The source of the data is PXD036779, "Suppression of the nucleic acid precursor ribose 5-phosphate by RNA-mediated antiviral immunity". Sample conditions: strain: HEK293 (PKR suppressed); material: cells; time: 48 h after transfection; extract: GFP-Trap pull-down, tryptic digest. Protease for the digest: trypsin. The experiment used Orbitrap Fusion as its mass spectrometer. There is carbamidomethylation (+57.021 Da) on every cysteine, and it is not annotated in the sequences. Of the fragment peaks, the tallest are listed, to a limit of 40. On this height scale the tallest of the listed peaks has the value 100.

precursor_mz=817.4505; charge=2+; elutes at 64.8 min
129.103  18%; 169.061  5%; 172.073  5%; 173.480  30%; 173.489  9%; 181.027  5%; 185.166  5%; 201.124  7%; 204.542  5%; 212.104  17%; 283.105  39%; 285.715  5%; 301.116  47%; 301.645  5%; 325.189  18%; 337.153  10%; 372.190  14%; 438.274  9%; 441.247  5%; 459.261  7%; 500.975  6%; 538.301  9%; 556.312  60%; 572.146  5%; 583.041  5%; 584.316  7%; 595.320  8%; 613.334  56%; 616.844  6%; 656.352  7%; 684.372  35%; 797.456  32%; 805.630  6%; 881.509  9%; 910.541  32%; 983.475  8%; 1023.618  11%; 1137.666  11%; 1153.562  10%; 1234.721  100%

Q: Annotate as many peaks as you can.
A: 129.103 (y1-18); 169.061 (b2-18); 172.073 (GN internal); 212.104 (PN internal); 283.105 (b3-18); 301.116 (b3); 325.189 (PNI internal); 438.274 (PNII internal); 441.247 (y5-18); 459.261 (y5); 538.301 (y6-18); 556.312 (y6); 595.320 (y7-18); 613.334 (y7); 684.372 (y8); 797.456 (y9); 910.541 (y10); 1023.618 (y11); 1137.666 (y12); 1234.721 (y13)

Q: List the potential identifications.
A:
* EGNVPNIIIAGPPGTGK (confidence 99%)